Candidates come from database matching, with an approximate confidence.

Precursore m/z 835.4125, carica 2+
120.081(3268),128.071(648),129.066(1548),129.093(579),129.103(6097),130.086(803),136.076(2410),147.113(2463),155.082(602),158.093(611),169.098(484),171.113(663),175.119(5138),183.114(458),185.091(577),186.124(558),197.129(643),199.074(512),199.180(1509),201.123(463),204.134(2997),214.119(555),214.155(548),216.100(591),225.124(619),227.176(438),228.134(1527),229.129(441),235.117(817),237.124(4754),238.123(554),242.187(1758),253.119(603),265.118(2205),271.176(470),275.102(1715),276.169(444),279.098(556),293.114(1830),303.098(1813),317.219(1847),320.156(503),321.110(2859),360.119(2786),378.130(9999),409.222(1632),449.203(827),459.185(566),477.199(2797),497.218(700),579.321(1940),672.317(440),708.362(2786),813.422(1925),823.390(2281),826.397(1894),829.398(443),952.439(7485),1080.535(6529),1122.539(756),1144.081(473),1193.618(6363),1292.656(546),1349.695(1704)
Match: (ac)-DYGVLKEDEGIAYR [0.70]
Interpreted peaks:
  136.076 immonium Y
  158.093 y1-17
  171.113 internal GI
  175.119 y1
  242.187 internal LK
  293.114 a2
  303.098 b2-18
  321.110 b2
  360.119 b3-18
  378.130 b3
  409.222 y3
  449.203 a4
  459.185 b4-18
  477.199 b4
  579.321 y5
  708.362 y6
  823.390 y7
  826.397 parent-18^2+
  829.398 b7-18
  952.439 y8
  1080.535 y9
  1193.618 y10
  1349.695 y12

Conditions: Species: Taeniopygia guttata. Cleaved with trypsin. Fragmentation: HCD; instrument: Q Exactive.